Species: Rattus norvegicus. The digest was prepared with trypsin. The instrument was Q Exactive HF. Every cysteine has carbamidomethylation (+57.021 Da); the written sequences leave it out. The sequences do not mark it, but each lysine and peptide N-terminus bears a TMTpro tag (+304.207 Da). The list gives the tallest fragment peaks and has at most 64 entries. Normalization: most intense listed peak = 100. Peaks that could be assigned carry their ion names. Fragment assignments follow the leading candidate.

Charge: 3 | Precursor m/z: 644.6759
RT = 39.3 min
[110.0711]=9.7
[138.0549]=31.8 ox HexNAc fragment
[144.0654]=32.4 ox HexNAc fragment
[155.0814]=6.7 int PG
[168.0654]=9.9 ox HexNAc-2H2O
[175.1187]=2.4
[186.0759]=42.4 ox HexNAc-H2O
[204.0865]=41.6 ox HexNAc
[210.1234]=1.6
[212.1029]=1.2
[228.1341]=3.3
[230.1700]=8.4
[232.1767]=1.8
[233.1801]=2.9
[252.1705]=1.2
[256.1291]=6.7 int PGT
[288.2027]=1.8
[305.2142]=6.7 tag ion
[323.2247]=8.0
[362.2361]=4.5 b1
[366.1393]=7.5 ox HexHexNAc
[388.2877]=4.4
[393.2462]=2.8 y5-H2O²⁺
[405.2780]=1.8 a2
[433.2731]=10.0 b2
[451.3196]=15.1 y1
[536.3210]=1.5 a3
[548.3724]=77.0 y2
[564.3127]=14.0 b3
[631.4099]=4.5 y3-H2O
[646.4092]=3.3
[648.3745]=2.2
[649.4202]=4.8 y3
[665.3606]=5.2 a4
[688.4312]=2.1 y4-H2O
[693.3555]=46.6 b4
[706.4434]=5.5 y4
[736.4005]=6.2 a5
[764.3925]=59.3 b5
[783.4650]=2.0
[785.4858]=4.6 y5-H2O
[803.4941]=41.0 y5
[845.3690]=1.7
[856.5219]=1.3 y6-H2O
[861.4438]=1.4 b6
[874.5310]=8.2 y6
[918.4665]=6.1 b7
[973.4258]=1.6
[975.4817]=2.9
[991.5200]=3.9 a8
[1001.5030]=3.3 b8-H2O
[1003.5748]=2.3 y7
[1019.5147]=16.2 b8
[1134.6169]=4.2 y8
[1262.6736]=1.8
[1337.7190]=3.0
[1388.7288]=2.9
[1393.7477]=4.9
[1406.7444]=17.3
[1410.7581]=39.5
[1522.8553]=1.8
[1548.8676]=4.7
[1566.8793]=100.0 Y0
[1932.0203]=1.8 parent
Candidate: GAMEAPGT[Glycan:O-HexNAc1Hex1]PK
Match confidence: very likely
Alternatives: none close
Modifications: O-linked sugar of composition HexNAc1Hex1 on T8 | Molecular formula: C70[13C]14H140N14[15N]4O30S | Error: +0.2 ppm | Neutral mass: 1931.006 Da | Order taken from the database: none